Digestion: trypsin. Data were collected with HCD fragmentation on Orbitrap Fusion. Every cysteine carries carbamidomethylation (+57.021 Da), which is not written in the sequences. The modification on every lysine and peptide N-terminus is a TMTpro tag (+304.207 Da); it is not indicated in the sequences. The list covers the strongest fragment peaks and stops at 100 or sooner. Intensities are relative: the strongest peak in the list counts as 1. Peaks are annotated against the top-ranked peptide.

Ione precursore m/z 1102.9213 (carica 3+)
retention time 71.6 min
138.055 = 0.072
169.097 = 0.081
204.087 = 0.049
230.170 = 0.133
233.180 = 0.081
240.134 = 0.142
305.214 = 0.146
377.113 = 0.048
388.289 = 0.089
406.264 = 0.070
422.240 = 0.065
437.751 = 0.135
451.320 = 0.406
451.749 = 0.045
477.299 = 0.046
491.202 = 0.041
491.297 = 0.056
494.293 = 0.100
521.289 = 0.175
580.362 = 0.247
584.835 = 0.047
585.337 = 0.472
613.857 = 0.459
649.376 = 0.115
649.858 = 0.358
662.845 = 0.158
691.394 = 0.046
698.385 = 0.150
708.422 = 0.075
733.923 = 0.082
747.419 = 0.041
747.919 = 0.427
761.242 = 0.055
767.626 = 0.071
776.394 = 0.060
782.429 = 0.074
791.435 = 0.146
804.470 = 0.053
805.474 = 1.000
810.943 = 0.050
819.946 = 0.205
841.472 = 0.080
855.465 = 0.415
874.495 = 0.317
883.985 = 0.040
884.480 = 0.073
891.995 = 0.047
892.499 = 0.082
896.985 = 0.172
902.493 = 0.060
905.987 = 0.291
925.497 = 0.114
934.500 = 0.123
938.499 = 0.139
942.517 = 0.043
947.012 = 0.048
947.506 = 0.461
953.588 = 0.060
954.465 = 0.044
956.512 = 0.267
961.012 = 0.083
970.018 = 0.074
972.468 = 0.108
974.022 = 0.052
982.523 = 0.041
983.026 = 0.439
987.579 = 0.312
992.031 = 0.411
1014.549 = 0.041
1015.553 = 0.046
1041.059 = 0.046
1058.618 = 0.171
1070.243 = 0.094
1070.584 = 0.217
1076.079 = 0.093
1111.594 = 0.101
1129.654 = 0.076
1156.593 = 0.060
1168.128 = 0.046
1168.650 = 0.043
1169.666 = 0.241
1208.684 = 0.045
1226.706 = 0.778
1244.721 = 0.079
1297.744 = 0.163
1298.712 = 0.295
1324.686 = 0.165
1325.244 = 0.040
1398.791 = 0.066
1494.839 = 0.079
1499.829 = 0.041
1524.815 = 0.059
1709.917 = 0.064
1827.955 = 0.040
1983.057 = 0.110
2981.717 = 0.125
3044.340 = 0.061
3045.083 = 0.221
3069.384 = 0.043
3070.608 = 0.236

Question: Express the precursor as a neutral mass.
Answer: The value is 3305.742 Da, the product of (m/z − 1.00728) and 3.

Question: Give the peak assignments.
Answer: 451.320 y1 | 580.362 y2 | 708.422 y3 | 805.474 y4 | 972.468 y5 | 1156.593 y7 | 1324.686 y9 | 662.845 y9^2 | 406.264 b1 | 521.289 b2 | 953.588 b3 | 477.299 b3^2 | 1169.666 b5 | 585.337 b5^2 | 1298.712 b6 | 649.858 b6^2 | 698.385 b7^2 | 1494.839 b8 | 747.919 b8^2 | 791.435 b9^2 | 819.946 b10^2 | 1709.917 b11 | 855.465 b11^2 | 905.987 b12^2 | 956.512 b13^2 | 1983.057 b14 | 992.031 b14^2 | 1076.079 b16^2 | 1111.594 b17^2 | 1168.128 b18^2 | 691.394 y3-NH3 | 874.495 y5-H3PO4 | 954.465 y5-H2O | 437.751 y5-H3PO4^2 | 987.579 y6-H3PO4 | 494.293 y6-H3PO4^2 | 1058.618 y7-H3PO4 | 1129.654 y8-H3PO4 | 1226.706 y9-H3PO4 | 613.857 y9-H3PO4^2 | 1297.744 y10-H3PO4 | 649.376 y10-H3PO4^2 | 1398.791 y11-H3PO4 | 1499.829 y12-H3PO4 | 782.429 b9-H2O^2 | 810.943 b10-H2O^2 | 896.985 b12-H2O^2 | 947.506 b13-H2O^2 | 983.026 b14-H2O^2 | 169.097 internal AP | 240.134 internal APA | 305.214 cleaved tag

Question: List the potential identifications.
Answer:
* TDKTDEPVSGATTAPAALS[Phospho]PQEK, secure, 99%